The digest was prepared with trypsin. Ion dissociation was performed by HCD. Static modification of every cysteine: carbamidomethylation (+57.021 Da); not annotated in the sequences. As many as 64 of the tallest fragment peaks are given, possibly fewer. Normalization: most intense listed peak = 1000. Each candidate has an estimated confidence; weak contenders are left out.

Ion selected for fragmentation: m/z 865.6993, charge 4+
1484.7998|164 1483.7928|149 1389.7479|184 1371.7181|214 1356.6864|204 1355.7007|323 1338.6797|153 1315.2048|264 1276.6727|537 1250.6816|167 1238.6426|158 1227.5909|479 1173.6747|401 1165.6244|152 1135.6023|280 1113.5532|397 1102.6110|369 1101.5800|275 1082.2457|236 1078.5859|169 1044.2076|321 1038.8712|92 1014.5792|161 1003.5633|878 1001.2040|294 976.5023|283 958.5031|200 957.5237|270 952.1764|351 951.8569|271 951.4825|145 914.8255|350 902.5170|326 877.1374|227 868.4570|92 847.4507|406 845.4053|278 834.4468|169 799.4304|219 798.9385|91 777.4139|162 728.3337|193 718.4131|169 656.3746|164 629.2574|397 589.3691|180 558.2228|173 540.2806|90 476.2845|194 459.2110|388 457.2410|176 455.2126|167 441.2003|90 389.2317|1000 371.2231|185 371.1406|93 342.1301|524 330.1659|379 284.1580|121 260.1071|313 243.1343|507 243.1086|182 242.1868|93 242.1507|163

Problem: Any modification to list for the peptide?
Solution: No, none.

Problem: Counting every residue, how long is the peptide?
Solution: 29 residues long.

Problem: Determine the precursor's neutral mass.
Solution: That works out to 3458.768 Da: (m/z − 1.00728) × 4.

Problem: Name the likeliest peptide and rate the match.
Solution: TDLEMQIEGLKEELAYLKKNHEEEISTLR (99%)

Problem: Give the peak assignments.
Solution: 330.1659 (b3), 441.2003 (b4-H2O), 459.2110 (b4), 476.2845 (y4), 589.3691 (y5), 718.4131 (y6), 777.4139 (y19+++), 798.9385 (y13++), 847.4507 (y7), 877.1374 (y22+++), 914.8255 (y23+++), 957.5237 (y24+++), 958.5031 (y8-H2O), 976.5023 (y8), 1001.2040 (y25+++), 1044.2076 (y26+++), 1101.5800 (y18++), 1113.5532 (y9), 1165.6244 (y19++), 1227.5909 (y10), 1250.6816 (y21++), 1315.2048 (y22++), 1338.6797 (y11-NH3), 1355.7007 (y11), 1371.7181 (y23++), 1483.7928 (y12), 1484.7998 (y12 isotope)

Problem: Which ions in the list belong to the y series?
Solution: y4, y5, y6, y7, y8, y9, y10, y11, y12, y13, y18, y19, y21, y22, y23, y24, y25 and y26.

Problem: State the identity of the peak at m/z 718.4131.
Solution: mz=718.4131; ion=y6; description=the last 6 residues (EISTLR), charge 1+